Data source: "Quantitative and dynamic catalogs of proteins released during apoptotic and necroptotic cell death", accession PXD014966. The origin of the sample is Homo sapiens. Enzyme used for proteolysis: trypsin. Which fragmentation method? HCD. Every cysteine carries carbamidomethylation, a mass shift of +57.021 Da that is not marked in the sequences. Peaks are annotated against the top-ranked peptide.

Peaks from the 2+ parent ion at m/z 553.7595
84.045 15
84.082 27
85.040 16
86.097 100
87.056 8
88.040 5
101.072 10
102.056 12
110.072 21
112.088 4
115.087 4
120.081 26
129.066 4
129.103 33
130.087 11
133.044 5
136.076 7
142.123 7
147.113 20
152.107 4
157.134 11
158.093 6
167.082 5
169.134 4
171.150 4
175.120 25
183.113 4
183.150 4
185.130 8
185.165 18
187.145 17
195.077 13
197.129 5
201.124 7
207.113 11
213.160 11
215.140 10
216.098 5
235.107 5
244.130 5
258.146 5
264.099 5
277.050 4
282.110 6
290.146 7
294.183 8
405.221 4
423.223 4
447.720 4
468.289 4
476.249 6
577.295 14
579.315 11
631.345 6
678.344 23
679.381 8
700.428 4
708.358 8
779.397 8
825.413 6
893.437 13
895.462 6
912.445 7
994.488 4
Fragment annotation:
- 175.120: y1 +R
- 290.146: y2 +D
- 631.345: y5 +LID
- 158.093: y1-NH3
- 86.097: imm(L/I)
- 87.056: imm(N)
- 88.040: imm(D)
- 112.088: imm(R-NH3)
Call: M[Oxidation]DNVLIDDR
Match confidence: very likely, 90%
Modified residues: oxidation on M1; Chemical formula: C44H75N13O18S; Theoretical neutral mass: 1105.5074 Da; Bonds covered: 3 of 8; Protein match: Peptidyl-prolyl cis-trans isomerase-like 4 (PPIL4, Q8WUA2); Protein positions: 301-309; Residues whose order the peaks leave open: M1-V4, L5-D7